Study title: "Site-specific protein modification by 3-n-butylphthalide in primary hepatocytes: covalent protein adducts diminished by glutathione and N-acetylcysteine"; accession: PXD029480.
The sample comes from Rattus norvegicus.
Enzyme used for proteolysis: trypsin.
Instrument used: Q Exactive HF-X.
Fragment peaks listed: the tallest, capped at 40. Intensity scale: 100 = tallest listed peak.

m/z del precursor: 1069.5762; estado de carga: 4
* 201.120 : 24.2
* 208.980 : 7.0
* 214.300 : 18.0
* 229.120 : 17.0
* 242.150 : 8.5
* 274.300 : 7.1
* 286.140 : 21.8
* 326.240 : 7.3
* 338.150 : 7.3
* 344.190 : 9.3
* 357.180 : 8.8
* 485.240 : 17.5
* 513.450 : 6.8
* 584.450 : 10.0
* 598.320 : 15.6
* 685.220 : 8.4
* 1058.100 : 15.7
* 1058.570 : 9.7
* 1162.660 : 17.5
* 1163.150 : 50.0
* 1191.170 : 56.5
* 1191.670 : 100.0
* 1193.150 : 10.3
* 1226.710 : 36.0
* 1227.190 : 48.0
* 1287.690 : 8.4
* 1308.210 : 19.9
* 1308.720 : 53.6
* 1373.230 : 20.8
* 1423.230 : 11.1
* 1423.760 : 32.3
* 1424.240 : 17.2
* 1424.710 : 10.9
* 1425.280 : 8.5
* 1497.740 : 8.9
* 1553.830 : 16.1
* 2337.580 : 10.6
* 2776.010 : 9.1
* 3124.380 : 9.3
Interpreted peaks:
1162.66: y18^2+
1191.17: y19^2+ +G
1226.71: y20^2+ +A
1308.21: y21^2+ +Y
229.12: b2 +DL
286.14: b3 +G
357.18: b4 +A
485.24: b5 +Q
598.32: b6 +I
201.12: a2
242.15: LGA internal
1191.67: y19^2+ isotope
1308.72: y21^2+ isotope
Interpretation: DLGAQISWVTVFLTEYAGPLFIYLLFYFRVPFIYGR
P(correct): 60%
Other candidates: other (40%)